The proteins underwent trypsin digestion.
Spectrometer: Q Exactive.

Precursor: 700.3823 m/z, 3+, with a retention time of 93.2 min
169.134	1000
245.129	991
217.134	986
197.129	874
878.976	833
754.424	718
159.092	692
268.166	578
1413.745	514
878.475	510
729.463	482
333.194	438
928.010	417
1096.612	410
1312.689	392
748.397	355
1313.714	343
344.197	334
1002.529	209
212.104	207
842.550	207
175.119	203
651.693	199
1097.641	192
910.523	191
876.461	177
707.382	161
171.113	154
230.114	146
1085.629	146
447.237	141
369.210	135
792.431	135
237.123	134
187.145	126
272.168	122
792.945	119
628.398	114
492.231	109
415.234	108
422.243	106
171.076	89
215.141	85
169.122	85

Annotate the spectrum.
333.194 [y2] | 447.237 [y3] | 754.424 [y6] | 910.523 [y7] | 1096.612 [y9] | 1312.689 [y11] | 1413.745 [y12] | 707.382 [y12²⁺] | 792.431 [y14²⁺] | 878.475 [y16²⁺] | 928.010 [y17²⁺] | 245.129 [b2] | 344.197 [b3] | 415.234 [b4] | 217.134 [a2] | 169.134 [int(PV-CO)] | 171.113 [int(VA)] | 187.145 [int(LT-CO)] | 197.129 [int(PV)] | 212.104 [int(ATG-H2O)] | 215.141 [int(LT)] | 230.114 [int(ATG)] | 268.166 [int(PVA)] | 369.210 [int(PVAT)] | 422.243 [int(PPLN)] | 159.092 [W immonium] | 878.976 [y16²⁺ isotope]

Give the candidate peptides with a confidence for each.
1. FPVATGLTSESVRPPLNWK | 99%